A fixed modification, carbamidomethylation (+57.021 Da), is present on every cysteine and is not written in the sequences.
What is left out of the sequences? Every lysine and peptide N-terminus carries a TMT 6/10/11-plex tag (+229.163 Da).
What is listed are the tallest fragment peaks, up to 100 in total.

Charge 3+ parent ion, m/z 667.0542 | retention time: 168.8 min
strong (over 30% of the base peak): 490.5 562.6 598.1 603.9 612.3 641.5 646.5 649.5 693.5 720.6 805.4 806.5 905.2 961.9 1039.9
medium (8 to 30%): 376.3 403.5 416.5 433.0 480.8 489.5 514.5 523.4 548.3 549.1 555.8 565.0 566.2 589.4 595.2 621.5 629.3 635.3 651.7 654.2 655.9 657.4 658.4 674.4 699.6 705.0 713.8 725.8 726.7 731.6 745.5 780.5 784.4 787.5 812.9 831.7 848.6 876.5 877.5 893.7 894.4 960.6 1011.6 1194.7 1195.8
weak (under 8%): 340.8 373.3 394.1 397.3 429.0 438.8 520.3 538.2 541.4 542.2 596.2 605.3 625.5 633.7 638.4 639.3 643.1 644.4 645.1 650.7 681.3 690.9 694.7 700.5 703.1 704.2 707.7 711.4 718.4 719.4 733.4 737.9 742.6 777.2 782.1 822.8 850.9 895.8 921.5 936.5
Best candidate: VYLILEYAPLGTVYR (near certain, 99%)
Precursor error: +0.7 ppm
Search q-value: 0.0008
Organism: Homo sapiens
Neutral mass: 1998.141 Da
Order not fixed by the main ion series: V1-L3, L5-E6, V13-R15
Ions assigned: 403.5 -> y7++, 438.8 -> y8++, 538.2 -> y4, 562.6 -> b7++, 595.2 -> y5, 596.2 -> y5 M+1, 598.1 -> b8++, 605.3 -> b3, 641.5 -> y11++, 646.5 -> b9++, 703.1 -> b10++, 718.4 -> b4, 731.6 -> b11++, 782.1 -> b12++, 805.4 -> y7, 806.5 -> y7 M+1, 831.7 -> b13++ or b5, 876.5 -> y8, 960.6 -> b6, 1194.7 -> b8

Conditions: Material from Homo sapiens was analysed. Cell lysates digested, acetyl-lysine peptides enriched with an antibody, TMT-10plex labelled with a pooled bridge channel, analysed by LC-MS/MS on an Orbitrap Fusion. Conditions of this sample: material: cells; health: high grade serous ovarian cancer; extract: acetyl-lysine peptide enrichment (acetylome); multiplexed conditions: cell line pairs (platinum-sensitive and resistant), carboplatin 8 h, 24 h or vehicle, plus bridge channel. The digesting enzyme was trypsin. The instrument was Orbitrap Fusion, and the fragmentation method was CID. MS2 resolution: low (0.5 m/z tolerance).